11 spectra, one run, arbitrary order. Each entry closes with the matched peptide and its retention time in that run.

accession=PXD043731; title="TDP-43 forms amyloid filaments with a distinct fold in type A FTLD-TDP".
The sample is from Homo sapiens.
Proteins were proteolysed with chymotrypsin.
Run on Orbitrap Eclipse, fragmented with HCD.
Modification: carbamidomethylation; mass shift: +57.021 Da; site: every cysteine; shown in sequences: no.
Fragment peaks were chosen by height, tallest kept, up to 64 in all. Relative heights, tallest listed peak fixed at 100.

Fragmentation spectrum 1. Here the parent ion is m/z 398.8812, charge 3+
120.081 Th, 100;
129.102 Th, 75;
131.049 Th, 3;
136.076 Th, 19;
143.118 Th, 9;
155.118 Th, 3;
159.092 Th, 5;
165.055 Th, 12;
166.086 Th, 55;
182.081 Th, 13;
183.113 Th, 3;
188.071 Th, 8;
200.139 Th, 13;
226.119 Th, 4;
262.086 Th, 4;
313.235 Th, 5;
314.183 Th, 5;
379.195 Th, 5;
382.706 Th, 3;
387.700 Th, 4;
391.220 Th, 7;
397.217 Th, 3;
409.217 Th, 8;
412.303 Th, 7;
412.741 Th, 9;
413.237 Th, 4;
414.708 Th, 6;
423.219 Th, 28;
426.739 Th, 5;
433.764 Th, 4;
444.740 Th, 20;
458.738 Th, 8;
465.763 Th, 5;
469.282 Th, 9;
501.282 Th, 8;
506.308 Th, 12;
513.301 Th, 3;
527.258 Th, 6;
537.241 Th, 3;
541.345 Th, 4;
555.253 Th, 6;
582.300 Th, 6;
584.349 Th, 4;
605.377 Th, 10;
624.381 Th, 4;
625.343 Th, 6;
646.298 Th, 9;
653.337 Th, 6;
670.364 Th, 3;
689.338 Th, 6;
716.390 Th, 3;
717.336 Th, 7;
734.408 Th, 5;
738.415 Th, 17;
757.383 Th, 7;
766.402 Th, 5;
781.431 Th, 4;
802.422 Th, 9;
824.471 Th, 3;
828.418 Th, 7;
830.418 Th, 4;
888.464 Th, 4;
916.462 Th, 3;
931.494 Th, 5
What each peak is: 120.081 F immonium; 166.086 y1; 423.219 b7^2; 200.139 b2; 506.308 y4; 605.377 y5; 458.738 b8^2; 414.708 b7-NH3^2; 931.494 y8-CH4SO; 314.183 b3; 781.431 b7-CH4SO; 262.086 int(NM(ox)); 183.113 b2-NH3; 916.462 b8; 397.217 b4-CH4SO
Suggested sequence: AKNM(ox)EVRAIF
How sure: 0.99
Recorded at 41.6 min

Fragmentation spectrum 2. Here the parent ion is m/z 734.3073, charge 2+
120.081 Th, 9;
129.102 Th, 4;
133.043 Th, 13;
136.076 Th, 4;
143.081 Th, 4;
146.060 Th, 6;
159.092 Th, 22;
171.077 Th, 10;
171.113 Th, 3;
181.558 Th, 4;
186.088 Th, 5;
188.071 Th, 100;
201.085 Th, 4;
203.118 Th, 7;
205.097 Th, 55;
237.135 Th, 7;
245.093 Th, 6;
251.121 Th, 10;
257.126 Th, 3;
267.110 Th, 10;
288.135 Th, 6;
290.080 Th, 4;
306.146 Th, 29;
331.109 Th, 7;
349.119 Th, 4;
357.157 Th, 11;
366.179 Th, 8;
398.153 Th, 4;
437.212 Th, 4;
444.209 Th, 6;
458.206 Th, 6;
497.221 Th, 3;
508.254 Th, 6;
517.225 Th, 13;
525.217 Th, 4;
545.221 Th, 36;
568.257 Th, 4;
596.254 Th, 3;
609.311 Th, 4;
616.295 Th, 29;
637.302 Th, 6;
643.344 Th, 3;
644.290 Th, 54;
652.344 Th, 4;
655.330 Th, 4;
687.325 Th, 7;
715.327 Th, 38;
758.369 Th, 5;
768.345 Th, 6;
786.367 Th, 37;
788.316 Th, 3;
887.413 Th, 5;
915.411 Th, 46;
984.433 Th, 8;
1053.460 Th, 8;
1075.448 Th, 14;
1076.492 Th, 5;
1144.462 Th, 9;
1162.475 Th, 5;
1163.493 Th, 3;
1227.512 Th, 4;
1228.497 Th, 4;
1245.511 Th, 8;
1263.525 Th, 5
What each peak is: 205.097 y1; 644.290 b5; 915.411 b8; 715.327 b6; 786.367 b7; 545.221 b4; 306.146 y2; 616.295 a5; 159.092 W immonium; 1075.448 b9; 133.043 C(cam) immonium; 517.225 a4; 267.110 int(EH); 251.121 a2; 1144.462 b10-H2O; 120.081 F immonium; 366.179 int(EHV); 1245.511 b11-H2O; 237.135 int(HV); 331.109 int(CST-H2O); 458.206 b8^2; 768.345 b7-H2O; 288.135 y2-H2O; 887.413 a8; 1162.475 b10; 1263.525 b11; 758.369 a7; 290.080 int(EC); 143.081 int(AA); 398.153 int(MEH); 349.119 int(CST); 497.221 int(MEHV); 171.113 int(VA)
Suggested sequence: FMEHVAAECSTW
How sure: 0.99
Recorded at 62.5 min

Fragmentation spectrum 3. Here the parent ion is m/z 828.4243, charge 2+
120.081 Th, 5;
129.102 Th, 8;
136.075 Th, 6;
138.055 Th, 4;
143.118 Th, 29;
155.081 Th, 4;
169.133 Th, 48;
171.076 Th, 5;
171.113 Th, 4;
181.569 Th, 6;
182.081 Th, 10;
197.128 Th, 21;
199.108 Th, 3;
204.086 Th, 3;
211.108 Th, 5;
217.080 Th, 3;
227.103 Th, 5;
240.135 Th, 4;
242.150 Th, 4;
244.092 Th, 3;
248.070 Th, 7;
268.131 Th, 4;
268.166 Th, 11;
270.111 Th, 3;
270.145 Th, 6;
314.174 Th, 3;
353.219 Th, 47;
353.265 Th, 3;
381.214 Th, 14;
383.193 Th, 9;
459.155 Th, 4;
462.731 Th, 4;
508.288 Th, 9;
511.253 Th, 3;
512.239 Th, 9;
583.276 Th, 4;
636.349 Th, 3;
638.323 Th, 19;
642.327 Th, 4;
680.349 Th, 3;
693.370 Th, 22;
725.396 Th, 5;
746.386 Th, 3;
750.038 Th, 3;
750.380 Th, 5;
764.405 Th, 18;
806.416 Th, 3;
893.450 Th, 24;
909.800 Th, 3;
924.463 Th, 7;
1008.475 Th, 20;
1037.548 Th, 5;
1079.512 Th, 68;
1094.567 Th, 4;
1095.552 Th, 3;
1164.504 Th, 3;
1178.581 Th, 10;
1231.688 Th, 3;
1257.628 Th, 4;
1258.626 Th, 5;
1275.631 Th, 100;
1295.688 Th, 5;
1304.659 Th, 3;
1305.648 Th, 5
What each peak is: 1275.631 y12; 1079.512 y10; 169.133 int(PV-CO); 353.219 a4; 143.118 int(GI-CO); 893.450 y8; 693.370 y6; 197.128 int(PV); 1008.475 y9; 638.323 y12^2; 764.405 y7; 381.214 b4; 268.166 int(GIP); 1178.581 y11; 182.081 y1; 383.193 int(PVAD); 508.288 y4; 512.239 int(PVADE); 136.075 Y immonium; 1258.626 y12-H2O M+1; 211.108 b2; 171.113 int(GI); 583.276 int(PVADEA); 240.135 a3; 1257.628 y12-H2O; 268.131 b3; 1304.659 b13; 636.349 y5
Suggested sequence: (pyro)-QVGIPVADEAGQRLGY
How sure: 0.99
Recorded at 93.8 min

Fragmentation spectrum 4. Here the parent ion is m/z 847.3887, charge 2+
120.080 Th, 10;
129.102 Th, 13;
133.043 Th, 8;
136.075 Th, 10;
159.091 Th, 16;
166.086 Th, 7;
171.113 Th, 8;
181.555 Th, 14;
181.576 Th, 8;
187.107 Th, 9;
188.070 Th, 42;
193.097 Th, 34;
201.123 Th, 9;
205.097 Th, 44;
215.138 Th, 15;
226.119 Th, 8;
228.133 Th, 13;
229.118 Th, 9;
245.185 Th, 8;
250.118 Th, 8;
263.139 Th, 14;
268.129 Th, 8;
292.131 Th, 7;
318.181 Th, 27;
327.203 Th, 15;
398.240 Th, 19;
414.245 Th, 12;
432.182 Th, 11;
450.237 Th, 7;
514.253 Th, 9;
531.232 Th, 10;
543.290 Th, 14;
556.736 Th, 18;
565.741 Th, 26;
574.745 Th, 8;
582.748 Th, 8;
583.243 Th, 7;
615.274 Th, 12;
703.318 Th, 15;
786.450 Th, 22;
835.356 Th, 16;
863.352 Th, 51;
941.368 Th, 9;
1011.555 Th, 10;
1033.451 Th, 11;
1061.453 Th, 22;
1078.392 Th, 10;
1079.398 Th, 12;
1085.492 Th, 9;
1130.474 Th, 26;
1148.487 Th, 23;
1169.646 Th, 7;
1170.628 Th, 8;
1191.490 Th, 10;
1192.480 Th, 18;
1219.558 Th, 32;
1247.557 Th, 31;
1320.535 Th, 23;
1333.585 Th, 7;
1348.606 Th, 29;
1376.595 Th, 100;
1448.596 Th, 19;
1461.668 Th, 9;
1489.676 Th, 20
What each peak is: 1376.595 b12; 863.352 b7; 205.097 y1; 1219.558 a11; 1247.557 b11; 1348.606 a12; 318.181 y2; 565.741 b10-H2O^2; 1130.474 b10-H2O; 1148.487 b10; 1061.453 b9; 1489.676 b13; 835.356 a7; 159.091 W immonium; 703.318 b6; 543.290 b5; 615.274 b11-H2O^2; 414.245 b4; 432.182 b7^2; 1033.451 a9; 531.232 b9^2; 514.253 int(PTSVE); 201.123 int(VE-CO); 187.107 int(SV); 229.118 int(VE); 171.113 int(AV); 574.745 b10^2; 133.043 C(cam) immonium
Suggested sequence: SRAVECCPTSVELW
How sure: 0.99
Recorded at 78.1 min

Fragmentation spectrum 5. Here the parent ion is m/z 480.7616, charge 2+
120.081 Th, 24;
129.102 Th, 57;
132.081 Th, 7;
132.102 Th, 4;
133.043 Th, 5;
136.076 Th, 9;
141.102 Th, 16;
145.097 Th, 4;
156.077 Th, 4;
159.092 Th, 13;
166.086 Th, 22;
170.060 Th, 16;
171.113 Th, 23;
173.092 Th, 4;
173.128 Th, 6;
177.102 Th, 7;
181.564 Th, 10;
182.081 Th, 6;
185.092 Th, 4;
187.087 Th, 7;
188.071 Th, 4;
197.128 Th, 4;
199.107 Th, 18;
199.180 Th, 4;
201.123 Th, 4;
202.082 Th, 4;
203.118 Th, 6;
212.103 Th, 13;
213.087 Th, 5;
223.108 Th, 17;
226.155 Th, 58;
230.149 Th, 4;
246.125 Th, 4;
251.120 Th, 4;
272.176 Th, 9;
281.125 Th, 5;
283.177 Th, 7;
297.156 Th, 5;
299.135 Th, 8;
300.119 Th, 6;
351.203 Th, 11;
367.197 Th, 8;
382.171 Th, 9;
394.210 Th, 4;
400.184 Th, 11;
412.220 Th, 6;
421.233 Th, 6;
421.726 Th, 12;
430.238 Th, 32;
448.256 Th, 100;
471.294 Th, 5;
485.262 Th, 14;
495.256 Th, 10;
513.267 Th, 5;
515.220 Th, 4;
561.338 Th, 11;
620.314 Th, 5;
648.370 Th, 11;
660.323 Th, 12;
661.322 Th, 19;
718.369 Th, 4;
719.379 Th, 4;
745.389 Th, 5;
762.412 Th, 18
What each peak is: 448.256 y4; 226.155 int(PK); 430.238 y8^2; 120.081 F immonium; 171.113 a2; 166.086 y1; 762.412 y7; 199.107 b2; 223.108 y2; 212.103 int(PN); 421.726 y8-NH3^2; 351.203 y3; 400.184 b4; 561.338 y5; 648.370 y6; 495.256 b5-H2O; 382.171 b4-H2O; 299.135 int(PNS); 283.177 int(PKG); 412.220 int(PNSI); 173.128 int(SI-CO); 421.233 y8-H2O^2; 281.125 int(PNS-H2O); 745.389 y7-NH3; 513.267 b5; 202.082 int(NS); 201.123 int(SI)
Suggested sequence: TPNSIPKGF
How sure: 0.99
Recorded at 45.7 min

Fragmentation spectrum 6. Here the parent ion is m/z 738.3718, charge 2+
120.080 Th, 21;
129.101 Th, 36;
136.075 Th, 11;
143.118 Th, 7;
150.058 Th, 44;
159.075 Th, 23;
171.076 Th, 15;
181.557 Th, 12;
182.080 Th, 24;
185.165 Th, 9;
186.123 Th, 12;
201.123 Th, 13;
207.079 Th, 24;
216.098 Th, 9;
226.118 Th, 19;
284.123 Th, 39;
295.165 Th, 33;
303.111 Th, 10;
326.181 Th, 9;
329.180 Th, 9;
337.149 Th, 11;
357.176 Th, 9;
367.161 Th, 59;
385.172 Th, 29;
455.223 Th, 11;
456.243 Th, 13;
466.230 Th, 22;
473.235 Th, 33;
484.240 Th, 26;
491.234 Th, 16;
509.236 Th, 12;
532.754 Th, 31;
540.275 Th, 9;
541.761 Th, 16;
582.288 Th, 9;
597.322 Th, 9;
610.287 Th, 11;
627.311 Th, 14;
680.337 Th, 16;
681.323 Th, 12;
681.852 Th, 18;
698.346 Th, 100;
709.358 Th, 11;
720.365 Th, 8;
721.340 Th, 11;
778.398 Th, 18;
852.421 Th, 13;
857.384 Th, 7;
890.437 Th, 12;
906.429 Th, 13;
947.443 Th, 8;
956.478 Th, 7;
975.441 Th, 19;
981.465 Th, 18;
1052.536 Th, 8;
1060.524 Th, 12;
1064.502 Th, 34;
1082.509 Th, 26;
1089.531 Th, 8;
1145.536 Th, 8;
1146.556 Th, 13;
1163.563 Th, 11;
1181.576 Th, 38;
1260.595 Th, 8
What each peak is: 698.346 b7; 284.123 int(PGE); 1181.576 b12; 1064.502 b11-H2O; 295.165 y2; 473.235 b5; 532.754 b11-H2O^2; 385.172 int(PGET); 484.240 int(PGETV); 1082.509 b11; 182.080 y1; 159.075 b2; 226.118 int(PQ); 778.398 y7; 981.465 b10; 680.337 b7-H2O; 491.234 b10^2; 541.761 b11^2; 852.421 b9; 201.123 int(TV); 186.123 int(GK); 681.323 b7-NH3; 509.236 int(PQPGE); 1163.563 b12-H2O; 455.223 b5-H2O; 136.075 Y immonium; 610.287 int(PQPGET); 216.098 b3; 582.288 b12-H2O^2; 597.322 int(PGETVI); 326.181 b4-H2O
Suggested sequence: ASGKEPQPGETVIY
How sure: 0.99
Recorded at 43.8 min

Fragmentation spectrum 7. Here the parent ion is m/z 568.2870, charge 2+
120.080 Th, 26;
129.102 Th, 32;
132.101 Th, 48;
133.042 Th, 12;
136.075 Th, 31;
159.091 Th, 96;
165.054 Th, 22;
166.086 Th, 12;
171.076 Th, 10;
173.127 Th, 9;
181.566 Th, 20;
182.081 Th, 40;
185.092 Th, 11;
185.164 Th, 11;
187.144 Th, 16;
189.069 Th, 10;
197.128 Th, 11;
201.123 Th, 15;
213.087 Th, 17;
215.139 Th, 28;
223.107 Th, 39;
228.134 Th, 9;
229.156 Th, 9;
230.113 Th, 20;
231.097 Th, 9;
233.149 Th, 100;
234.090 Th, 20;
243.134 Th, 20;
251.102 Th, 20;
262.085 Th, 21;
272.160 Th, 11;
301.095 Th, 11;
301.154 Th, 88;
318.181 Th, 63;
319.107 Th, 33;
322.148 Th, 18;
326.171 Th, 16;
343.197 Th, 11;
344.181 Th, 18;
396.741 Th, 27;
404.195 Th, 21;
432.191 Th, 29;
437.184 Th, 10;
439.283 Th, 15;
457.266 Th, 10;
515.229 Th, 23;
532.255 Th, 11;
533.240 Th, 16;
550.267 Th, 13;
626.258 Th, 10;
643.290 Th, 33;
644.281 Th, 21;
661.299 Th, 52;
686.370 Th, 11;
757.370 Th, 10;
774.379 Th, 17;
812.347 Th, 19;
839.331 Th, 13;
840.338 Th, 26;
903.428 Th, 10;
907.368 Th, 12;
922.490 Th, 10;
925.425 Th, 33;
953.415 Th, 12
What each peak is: 233.149 y2; 661.299 b6; 132.101 y1; 319.107 b3; 643.290 b6-H2O; 432.191 b4; 215.139 y2-H2O; 515.229 b5-H2O; 404.195 a4; 262.085 b2; 234.090 a2; 344.181 y3-H2O; 774.379 b7; 533.240 b5; 133.042 a1; 343.197 int(LTQ); 686.370 y6-H2O; 301.095 b3-H2O; 272.160 int(TGL); 457.266 y4-H2O; 903.428 b8
Suggested sequence: CTGLTQIETL
How sure: 0.99
Recorded at 79.5 min

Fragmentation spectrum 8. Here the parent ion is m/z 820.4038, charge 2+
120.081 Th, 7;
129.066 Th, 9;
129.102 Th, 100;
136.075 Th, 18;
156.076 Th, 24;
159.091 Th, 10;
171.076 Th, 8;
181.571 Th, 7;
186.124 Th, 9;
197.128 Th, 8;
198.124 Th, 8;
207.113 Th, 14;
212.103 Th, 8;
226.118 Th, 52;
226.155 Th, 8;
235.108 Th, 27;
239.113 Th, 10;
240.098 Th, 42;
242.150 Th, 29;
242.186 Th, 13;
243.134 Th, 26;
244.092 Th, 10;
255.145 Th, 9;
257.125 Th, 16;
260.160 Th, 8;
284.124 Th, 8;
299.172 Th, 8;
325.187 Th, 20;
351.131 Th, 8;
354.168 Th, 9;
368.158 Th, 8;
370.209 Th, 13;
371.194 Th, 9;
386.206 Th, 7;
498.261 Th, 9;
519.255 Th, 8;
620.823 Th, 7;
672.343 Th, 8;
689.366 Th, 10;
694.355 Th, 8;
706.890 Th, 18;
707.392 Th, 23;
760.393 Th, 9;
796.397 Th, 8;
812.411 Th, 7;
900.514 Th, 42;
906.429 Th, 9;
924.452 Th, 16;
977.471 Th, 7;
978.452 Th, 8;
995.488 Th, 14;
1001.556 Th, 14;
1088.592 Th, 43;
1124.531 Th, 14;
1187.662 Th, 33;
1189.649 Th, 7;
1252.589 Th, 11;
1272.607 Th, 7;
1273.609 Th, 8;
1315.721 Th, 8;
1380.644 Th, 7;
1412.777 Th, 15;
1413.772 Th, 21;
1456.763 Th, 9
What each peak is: 242.150 y2-H2O; 235.108 b2; 243.134 y2-NH3; 136.075 Y immonium; 924.452 b8; 207.113 a2; 995.488 b9; 1124.531 b10; 370.209 y3-H2O; 1252.589 b11; 371.194 y3-NH3; 260.160 y2; 978.452 b9-NH3; 694.355 b6; 977.471 b9-H2O; 1380.644 b12
Suggested sequence: YALKSMTEAEQQQL
How sure: 0.99
Recorded at 58.3 min

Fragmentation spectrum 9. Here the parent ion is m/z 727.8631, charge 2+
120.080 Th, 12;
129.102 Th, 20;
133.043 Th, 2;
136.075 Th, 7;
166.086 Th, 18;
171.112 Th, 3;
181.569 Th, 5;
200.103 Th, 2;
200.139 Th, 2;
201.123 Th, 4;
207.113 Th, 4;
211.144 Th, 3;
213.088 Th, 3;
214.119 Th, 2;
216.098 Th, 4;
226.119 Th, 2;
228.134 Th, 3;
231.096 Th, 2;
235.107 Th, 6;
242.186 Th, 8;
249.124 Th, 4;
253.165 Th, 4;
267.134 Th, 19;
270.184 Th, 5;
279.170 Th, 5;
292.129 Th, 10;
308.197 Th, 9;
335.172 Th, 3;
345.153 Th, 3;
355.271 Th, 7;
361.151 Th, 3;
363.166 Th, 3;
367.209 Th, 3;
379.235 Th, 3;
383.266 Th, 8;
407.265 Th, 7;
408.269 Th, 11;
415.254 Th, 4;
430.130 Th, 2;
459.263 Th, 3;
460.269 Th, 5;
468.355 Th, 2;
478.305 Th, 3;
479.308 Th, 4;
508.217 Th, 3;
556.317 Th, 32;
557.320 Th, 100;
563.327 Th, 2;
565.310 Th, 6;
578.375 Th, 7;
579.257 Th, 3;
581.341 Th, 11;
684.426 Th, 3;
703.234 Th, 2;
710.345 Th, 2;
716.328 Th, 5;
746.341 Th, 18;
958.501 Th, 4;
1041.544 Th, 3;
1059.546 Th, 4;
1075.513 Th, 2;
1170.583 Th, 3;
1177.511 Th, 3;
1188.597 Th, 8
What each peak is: 267.134 y2; 166.086 y1; 120.080 F immonium; 1188.597 b10; 242.186 b2; 355.271 b3; 249.124 y2-H2O; 958.501 b8; 1059.546 b9; 1041.544 b9-H2O; 684.426 b6; 1170.583 b10-H2O; 468.355 b4; 133.043 C(cam) immonium
Suggested sequence: IKLLTDCNTETF
How sure: 0.99
Recorded at 73.8 min

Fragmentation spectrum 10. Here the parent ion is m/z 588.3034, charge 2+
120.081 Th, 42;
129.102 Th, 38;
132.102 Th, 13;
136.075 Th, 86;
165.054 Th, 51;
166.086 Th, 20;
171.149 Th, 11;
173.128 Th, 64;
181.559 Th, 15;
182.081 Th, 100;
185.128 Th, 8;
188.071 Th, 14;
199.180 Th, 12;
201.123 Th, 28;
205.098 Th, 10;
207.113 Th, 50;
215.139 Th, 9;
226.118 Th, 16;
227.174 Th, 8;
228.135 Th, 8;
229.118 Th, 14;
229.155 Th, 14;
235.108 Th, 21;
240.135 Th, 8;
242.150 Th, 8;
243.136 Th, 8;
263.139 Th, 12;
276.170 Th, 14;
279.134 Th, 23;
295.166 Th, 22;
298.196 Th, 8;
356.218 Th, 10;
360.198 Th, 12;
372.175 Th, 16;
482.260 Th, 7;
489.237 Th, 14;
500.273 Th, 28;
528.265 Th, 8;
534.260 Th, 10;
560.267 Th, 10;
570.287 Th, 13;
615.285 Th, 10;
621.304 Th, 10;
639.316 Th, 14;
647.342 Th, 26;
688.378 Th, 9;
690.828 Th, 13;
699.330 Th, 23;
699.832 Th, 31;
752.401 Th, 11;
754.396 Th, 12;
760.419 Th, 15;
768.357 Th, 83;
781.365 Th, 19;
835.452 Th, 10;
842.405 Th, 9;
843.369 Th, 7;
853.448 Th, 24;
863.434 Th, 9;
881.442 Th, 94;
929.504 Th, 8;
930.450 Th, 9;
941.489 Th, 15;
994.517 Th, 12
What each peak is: 182.081 y1; 881.442 b7; 136.075 Y immonium; 768.357 b6; 207.113 a2; 120.081 F immonium; 500.273 int(KEEI); 853.448 a7; 295.166 y2; 235.108 b2; 372.175 int(EEI); 276.170 int(FK); 639.316 b5; 994.517 b8; 199.180 int(II-CO); 621.304 b5-H2O; 534.260 int(FKEE); 356.218 int(EII); 215.139 int(EI-CO); 863.434 b7-H2O; 227.174 int(II); 243.136 int(EI)
Suggested sequence: SFFKEEIIY
How sure: 0.99
Recorded at 88.8 min

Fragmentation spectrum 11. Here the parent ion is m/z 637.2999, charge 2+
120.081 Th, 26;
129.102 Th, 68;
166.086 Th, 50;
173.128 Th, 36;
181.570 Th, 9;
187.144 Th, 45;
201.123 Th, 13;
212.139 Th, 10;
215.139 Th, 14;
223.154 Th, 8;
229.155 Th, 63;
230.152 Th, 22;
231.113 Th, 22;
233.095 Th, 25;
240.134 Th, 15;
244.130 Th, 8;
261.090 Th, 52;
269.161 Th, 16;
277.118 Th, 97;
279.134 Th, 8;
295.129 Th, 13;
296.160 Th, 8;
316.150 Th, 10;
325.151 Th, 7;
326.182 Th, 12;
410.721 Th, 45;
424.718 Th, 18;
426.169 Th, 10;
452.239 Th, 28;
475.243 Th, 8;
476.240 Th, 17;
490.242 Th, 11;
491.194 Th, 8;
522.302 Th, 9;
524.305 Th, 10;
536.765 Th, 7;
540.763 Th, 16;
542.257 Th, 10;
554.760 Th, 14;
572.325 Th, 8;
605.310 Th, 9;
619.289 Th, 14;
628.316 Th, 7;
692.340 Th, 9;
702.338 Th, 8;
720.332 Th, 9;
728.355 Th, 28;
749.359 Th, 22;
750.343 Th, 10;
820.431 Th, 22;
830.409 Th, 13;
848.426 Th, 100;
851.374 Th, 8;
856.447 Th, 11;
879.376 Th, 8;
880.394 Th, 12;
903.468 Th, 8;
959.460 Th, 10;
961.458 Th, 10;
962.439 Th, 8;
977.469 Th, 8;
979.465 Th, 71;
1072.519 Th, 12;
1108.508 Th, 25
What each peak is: 848.426 b8; 277.118 y2-H2O; 979.465 b9; 261.090 int(ME); 166.086 y1; 120.081 F immonium; 233.095 int(ME-CO); 1108.508 b10; 230.152 b2; 749.359 b7; 820.431 a8; 424.718 b8^2; 554.760 b10^2; 295.129 y2; 490.242 b9^2; 426.169 y3; 212.139 b2-H2O; 961.458 b9-H2O; 692.340 b6; 605.310 b5; 962.439 b9-NH3; 244.130 int(SGV)
Suggested sequence: KTKSCSGVMEF
How sure: 0.99
Recorded at 35.6 min